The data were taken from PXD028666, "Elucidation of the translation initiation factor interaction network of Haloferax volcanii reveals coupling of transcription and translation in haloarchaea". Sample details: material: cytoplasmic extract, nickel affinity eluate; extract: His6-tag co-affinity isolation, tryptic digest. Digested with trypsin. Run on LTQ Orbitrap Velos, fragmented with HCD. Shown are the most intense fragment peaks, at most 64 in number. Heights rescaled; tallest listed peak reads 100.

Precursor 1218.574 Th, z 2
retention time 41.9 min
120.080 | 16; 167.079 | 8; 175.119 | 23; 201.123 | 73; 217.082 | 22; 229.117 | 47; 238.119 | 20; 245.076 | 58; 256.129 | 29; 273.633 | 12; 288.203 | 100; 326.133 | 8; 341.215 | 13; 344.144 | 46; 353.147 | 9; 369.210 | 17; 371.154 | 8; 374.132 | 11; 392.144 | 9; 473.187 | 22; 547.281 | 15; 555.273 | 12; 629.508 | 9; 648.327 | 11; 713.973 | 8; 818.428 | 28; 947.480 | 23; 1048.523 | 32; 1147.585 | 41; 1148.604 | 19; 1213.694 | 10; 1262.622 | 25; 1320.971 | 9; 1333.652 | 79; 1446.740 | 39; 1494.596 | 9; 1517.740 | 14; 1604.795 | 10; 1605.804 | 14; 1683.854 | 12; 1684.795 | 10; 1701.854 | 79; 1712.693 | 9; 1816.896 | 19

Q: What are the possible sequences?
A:
1. DIDEFDPSAIADVTEGLTGSDLR, probability 99%

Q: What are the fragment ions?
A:
immonium F	120.080
y1	175.119
a2	201.123
int DE-CO	217.082
b2	229.117
int PSA-H2O	238.119
int DE	245.076
int PSA	256.129
y2	288.203
b3-H2O	326.133
b3	344.144
int PSAI	369.210
int DPSA	371.154
int DEF-H2O	374.132
int DEF	392.144
b4	473.187
y5	547.281
int PSAIAD	555.273
y6	648.327
y8	818.428
y9	947.480
y10	1048.523
y11	1147.585
y12	1262.622
y13	1333.652
y14	1446.740
y16	1604.795
y16 isotope	1605.804
y17-H2O	1683.854
y17	1701.854
y18	1816.896

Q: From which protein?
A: ATP-binding protein (JK351_12610, A0A8T5CEP5), residues 368 to 390; the same sequence is also encoded elsewhere (other genes: 1).

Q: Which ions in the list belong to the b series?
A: b2, b3 and b4.

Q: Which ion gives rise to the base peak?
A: m/z: 288.203 | Ion: y2 | Description: the last 2 residues (LR), charge 1+